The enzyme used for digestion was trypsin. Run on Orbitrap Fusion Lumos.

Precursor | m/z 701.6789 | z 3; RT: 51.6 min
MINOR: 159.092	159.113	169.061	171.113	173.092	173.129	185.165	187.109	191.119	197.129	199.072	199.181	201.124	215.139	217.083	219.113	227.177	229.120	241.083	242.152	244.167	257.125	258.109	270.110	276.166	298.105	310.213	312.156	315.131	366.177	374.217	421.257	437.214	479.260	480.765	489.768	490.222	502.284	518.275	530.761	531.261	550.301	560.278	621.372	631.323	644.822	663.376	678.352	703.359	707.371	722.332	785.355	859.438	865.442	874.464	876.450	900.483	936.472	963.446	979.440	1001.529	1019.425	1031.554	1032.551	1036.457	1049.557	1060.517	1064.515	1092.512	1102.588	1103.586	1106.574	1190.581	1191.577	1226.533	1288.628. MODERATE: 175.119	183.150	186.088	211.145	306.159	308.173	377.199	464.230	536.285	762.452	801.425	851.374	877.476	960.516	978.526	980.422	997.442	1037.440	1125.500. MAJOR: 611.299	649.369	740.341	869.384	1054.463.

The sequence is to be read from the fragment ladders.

The precursor at m/z 701.6789 with charge 3+ has a neutral mass of 2102.015 Da.

Series: y; read from: C-terminus; start: water plus a proton (19.018):
y1 175.119: +156.101 = R
y2 306.159: +131.040 = M
y3 377.199: +71.040 = A
y4 464.230: +87.031 = S
y5 611.299: +147.069 = F
y6 740.341: +129.042 = E
y7 869.384: +129.043 = E
y8 997.442: +128.058 = Q
y9 1054.463: +57.021 = G
y10 1125.500: +71.037 = A
Intact peptide (MH+) less the final y ion: 977.52 = an open gap

The b series is read from the N-terminus and starts from a proton (1.007):
b2 171.113: +170.106 = a gap consistent with A + V, or G + L/I
b3 308.173: +137.060 = H
b4 421.257: +113.084 = L/I
b5 536.285: +115.028 = D
b6 649.369: +113.084 = L/I
b7 762.452: +113.083 = L/I
b8 877.476: +115.024 = D
b9 978.526: +101.050 = T
b10 1049.557: +71.031 = A

From these steps alone: (170.106 Da)HLDLLDTAGQEEFSAMR. Each L may be isoleucine.

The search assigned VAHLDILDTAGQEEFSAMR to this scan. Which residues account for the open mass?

170.106 Da is VA, whose residues add up to 170.106.
Peptide mass: 2102.010 Da (calculated).

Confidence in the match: very strong
Labelled peaks:
m/z 175.119: y1 +R
m/z 306.159: y2 +M
m/z 377.199: y3 +A
m/z 464.230: y4 +S
m/z 611.299: y5 +F
m/z 740.341: y6 +E
m/z 869.384: y7 +E
m/z 997.442: y8 +Q
m/z 1054.463: y9 +G
m/z 1125.500: y10 +A
m/z 171.113: b2 +VA
m/z 308.173: b3 +H
m/z 421.257: b4 +L
m/z 536.285: b5 +D
m/z 649.369: b6 +I
m/z 762.452: b7 +L
m/z 877.476: b8 +D
m/z 978.526: b9 +T
m/z 489.768: b9 2+
m/z 1049.557: b10 +A
m/z 722.332: y6-H2O
m/z 851.374: y7-H2O
m/z 979.440: y8-H2O
m/z 980.422: y8-NH3
m/z 490.222: y8-H2O 2+
m/z 1036.457: y9-H2O
m/z 1037.440: y9-NH3
m/z 518.275: b5-H2O
m/z 960.516: b9-H2O
m/z 480.765: b9-H2O 2+
m/z 1031.554: b10-H2O
m/z 621.372: a6
m/z 173.092: internal TA
m/z 186.088: internal GQ
m/z 199.072: internal DT-H2O
m/z 199.181: internal IL-CO
m/z 201.124: internal LD-CO
m/z 217.083: internal DT
m/z 227.177: internal IL
m/z 229.120: internal LD
m/z 257.125: internal AGQ
m/z 258.109: internal QE
m/z 315.131: internal GQE
m/z 366.177: internal HLD
m/z 437.214: internal AHLD
m/z 479.260: internal HLDI
m/z 1032.551: b10-H2O M+1